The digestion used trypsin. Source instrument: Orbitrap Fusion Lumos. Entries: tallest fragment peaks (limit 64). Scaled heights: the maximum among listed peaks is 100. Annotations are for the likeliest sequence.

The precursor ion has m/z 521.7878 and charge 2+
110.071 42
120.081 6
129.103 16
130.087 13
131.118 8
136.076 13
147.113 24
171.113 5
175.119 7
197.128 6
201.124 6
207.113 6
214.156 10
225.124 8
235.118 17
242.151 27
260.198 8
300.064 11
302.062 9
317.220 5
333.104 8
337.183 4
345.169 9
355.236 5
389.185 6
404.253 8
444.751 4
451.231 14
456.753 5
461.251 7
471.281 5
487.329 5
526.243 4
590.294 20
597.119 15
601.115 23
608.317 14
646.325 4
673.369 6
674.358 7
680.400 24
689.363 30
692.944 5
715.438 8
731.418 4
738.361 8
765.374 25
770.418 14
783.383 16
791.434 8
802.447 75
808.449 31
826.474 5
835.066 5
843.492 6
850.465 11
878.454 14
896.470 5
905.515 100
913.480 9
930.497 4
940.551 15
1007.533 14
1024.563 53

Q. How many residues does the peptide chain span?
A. Length: 9 residues.

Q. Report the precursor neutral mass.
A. 1041.561 Da, the result of (m/z minus 1.00728) times 2.

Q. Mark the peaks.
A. 147.11 [y1]; 260.20 [y2]; 317.22 [y3]; 404.25 [y4]; 680.40 [y6]; 905.52 [y8]; 235.12 [b2]; 526.24 [b4]; 783.38 [b7]; 896.47 [b8]; 129.10 [y1-18]; 130.09 [y1-17]; 791.43 [y7-17]; 444.75 [y8-17(2+)]; 345.17 [b3-18]; 765.37 [b7-18]; 878.45 [b8-18]; 171.11 [internal-GI]; 201.12 [internal-LS]; 389.19 [internal-PQY]; 646.33 [internal-PQYLSG]; 110.07 [immonium H]; 136.08 [immonium Y]

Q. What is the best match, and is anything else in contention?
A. HPQYLSGIK
Confidence: very strong

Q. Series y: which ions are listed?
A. y1, y2, y3, y4, y6 and y8.

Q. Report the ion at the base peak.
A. mz=905.515; ion=y8; description=the last 8 residues (PQYLSGIK), charge 1+

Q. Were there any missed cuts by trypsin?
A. Count: 0.

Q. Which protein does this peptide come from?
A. Adenosylhomocysteinase (g.29779, A0A1B6G340, Cuerna arida), residues 257 to 265 (not unique: other genes encoding it, 4).